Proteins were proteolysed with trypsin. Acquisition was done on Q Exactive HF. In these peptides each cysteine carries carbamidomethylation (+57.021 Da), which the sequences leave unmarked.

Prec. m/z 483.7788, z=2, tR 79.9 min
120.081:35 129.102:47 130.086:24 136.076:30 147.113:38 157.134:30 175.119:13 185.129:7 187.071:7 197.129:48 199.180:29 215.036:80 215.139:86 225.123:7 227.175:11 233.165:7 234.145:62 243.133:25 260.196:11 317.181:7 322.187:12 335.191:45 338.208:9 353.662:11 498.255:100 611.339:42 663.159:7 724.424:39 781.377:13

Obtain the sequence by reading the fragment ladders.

The neutral mass calculated from the precursor m/z 483.7788 and charge 2+ is 965.543 Da.

y series read C-terminus first; origin at water plus a proton (19.018):
y1 147.113: +128.095 = K
y2 234.145: +87.032 = S
y3 335.191: +101.046 = T
y4 498.255: +163.064 = Y
y5 611.339: +113.084 = L/I
y6 724.424: +113.085 = L/I
From the last y ion to the whole peptide (MH+): 242.13 = possibly E + L/I, or K + N (order not shown)

So far the sequence reads <242.13>LLYTSK, with masses in place of the unread parts. L stands for leucine or isoleucine, which have the same mass.

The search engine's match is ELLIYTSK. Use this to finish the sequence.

Gap 242.13 -> EL (242.127)
Whole peptide: calculated 965.543 Da, measured 965.543.

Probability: 99%
Fragment ions:
147.113,y1
234.145,y2
335.191,y3
498.255,y4
611.339,y5
724.424,y6
243.133,b2
129.102,y1-H2O
130.086,y1-NH3
317.181,y3-H2O
225.123,b2-H2O
338.208,b3-H2O
215.139,a2
199.180,int LL-CO
227.175,int LL
136.076,imm(Y)